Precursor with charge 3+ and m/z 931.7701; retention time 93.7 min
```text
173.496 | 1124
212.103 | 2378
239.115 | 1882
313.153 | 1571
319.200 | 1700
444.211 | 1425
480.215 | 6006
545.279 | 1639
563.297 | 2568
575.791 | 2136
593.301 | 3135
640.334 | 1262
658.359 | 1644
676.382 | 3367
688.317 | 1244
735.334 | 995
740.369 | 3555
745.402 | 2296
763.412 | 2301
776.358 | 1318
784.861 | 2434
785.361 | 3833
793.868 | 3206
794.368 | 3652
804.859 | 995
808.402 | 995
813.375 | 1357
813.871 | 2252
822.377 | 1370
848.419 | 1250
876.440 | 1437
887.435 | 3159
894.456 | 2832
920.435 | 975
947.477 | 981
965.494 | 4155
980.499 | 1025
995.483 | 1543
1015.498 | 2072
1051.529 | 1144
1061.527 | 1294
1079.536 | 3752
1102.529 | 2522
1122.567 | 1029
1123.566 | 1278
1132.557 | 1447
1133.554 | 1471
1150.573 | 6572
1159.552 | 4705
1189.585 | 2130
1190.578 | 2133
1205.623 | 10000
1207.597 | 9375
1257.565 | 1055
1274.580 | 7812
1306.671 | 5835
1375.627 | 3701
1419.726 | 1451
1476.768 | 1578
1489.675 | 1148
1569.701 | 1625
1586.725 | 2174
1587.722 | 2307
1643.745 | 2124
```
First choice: HTGPGILSMANAGPNTN(deam)GSQFFIC(cm)TAK - 99%
Modifications: deamidation on N17 and carboxymethylation on C24; Elemental formula: C120H185N33O40S2; Precursor mass error: -0.5 ppm; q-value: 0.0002; Order not shown by the fragments: H1-T2, G3-I6, T25-K27
Identified fragments:
319.200 y3
480.215 y4
593.301 y5
740.369 y6
887.435 y7
1015.498 y8
1102.529 y9
1159.552 y10
1274.580 y11
1375.627 y12
688.317 y12(2+)
1489.675 y13
1586.725 y14
793.868 y14(2+)
1643.745 y15
822.377 y15(2+)
239.115 b2
563.297 b6
676.382 b7
763.412 b8
894.456 b9
965.494 b10
1079.536 b11
1150.573 b12
575.791 b12(2+)
1207.597 b13
1257.565 y11-NH3
1569.701 y14-NH3
784.861 y14-H2O(2+)
813.375 y15-H2O(2+)
813.871 y15-NH3(2+)
745.402 b8-H2O
876.440 b9-H2O
947.477 b10-H2O
1061.527 b11-H2O
1132.557 b12-H2O
1133.554 b12-NH3
1189.585 b13-H2O
1190.578 b13-NH3
212.103 int(PN)
313.153 int(PNT)
785.361 y14-H2O(2+) iso1
794.368 y14(2+) iso1
1587.722 y14 iso1

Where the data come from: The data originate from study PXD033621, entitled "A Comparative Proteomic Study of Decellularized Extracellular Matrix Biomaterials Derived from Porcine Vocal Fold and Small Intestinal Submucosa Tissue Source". Organism(s): Sus scrofa. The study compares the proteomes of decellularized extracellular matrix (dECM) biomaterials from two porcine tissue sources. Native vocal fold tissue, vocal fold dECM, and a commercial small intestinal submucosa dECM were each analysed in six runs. Conditions of this sample: material: vocal fold; treatment: decellularized. The protease here was trypsin. Acquired on Orbitrap Fusion.